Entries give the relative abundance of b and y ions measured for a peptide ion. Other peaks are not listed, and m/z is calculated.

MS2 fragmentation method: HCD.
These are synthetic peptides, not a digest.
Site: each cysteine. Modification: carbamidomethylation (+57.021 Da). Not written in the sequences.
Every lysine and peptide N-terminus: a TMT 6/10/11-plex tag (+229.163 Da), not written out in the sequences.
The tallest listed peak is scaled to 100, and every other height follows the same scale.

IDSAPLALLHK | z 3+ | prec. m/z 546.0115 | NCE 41
• {616.350, 100} b4
• {513.335, 63} y2
• {376.276, 61} y1
• {257.171, 47} y2^2
• {897.524, 27} b7
• {826.487, 26} b6
• {545.313, 21} b3
• {626.419, 21} y3
• {458.281, 15} b2
• {713.403, 7} b5
• {739.503, 7} y4
• {313.713, 6} y3^2
• {1010.608, 6} b8
• {343.254, 5} b1
• {810.540, 5} y5
• {370.255, 1} y4^2
• {405.774, 1} y5^2
• {510.842, 1} y7^2
• {923.624, 1} y6
• {1020.677, 1} y7
• {1123.692, 1} b9

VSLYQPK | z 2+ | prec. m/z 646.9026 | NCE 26
• {473.328, 100} y2
• {820.477, 87} b5
• {964.567, 73} y6
• {329.239, 59} b1
• {764.450, 37} y4
• {692.418, 36} b4
• {529.355, 35} b3
• {416.271, 22} b2
• {601.387, 20} y3
• {877.534, 16} y5
• {376.276, 4} y1

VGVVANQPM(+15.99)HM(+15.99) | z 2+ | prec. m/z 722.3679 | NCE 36
• {897.536, 100} b7
• {584.397, 65} b4
• {303.112, 64} y2
• {769.477, 62} b6
• {655.434, 55} b5
• {485.328, 49} b3
• {166.053, 29} y1
• {329.239, 24} b1
• {386.260, 16} b2
• {547.200, 15} y4
• {639.845, 6} b10^2
• {994.588, 6} b8
• {1141.624, 6} b9

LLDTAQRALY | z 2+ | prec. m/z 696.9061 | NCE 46
• {571.365, 100} b3
• {672.413, 61} b4
• {822.447, 53} y7
• {343.254, 51} b1
• {743.450, 36} b5
• {456.338, 26} b2
• {871.509, 14} b6
• {1050.558, 11} y9
• {182.081, 10} y1
• {721.399, 10} y6
• {514.309, 9} b7^2
• {522.303, 8} y4
• {937.474, 8} y8
• {1027.610, 4} b7
• {295.165, 3} y2

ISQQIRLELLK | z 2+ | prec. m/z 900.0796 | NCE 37
• {376.276, 100} y1
• {343.254, 41} b1
• {602.444, 34} y3
• {1197.715, 31} b8
• {1456.905, 31} y10
• {1423.883, 27} b10
• {489.360, 24} y2
• {686.403, 24} b4
• {599.361, 23} b8^2
• {712.445, 23} b10^2
• {844.570, 19} y5
• {558.345, 16} b3
• {1310.799, 16} b9
• {430.286, 15} b2
• {655.903, 14} b9^2
• {799.488, 14} b5
• {955.589, 14} b6
• {728.956, 12} y10^2
• {1000.672, 11} y6
• {731.486, 10} y4
• {685.440, 8} y9^2
• {1369.873, 8} y9
• {1113.756, 7} y7
• {1241.814, 6} y8